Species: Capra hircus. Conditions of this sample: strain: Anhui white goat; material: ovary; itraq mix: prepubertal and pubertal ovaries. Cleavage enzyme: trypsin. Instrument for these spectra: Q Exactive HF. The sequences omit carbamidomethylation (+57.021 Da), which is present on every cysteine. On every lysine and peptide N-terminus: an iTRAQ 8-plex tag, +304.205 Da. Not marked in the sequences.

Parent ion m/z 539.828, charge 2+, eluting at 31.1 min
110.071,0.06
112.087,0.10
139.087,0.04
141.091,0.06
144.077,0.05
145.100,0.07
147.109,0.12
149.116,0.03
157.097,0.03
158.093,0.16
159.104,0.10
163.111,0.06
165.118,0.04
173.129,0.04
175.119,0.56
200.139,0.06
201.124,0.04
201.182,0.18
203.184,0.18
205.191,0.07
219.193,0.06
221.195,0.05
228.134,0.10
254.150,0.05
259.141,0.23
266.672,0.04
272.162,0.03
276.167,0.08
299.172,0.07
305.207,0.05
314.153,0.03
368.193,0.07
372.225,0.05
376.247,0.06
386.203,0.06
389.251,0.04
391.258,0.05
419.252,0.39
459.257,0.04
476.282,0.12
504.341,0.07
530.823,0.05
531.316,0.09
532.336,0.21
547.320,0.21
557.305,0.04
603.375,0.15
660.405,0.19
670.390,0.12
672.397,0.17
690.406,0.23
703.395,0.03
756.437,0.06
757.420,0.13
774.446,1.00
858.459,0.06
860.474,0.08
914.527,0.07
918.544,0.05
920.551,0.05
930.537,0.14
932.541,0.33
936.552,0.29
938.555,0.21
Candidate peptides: {"NLASITR": "95%"}
Mods: only the fixed ones
Chemical formula: C39[13C]7H83N14[15N]O14
Monoisotopic mass: 1077.6449 Da
Intensity explained: 42%
Bond coverage: 6 of 6
Neutral mass: 1077.641 Da
Residues the ladder does not order: none
Matched peaks:
ion	m/z
immonium R-NH3	112.087
y1-NH3	158.093
y1	175.119
int LAS-H2O	254.150
y2-NH3	259.141
int LAS	272.162
y2	276.167
y3-NH3	372.225
y3	389.251
a1	391.258
b1	419.252
y4-NH3	459.257
y4	476.282
a2	504.341
precursor-H2O++	530.823
precursor-NH3++	531.316
b2	532.336
y5	547.320
b3	603.375
y6	660.405
b4-H2O	672.397
b4	690.406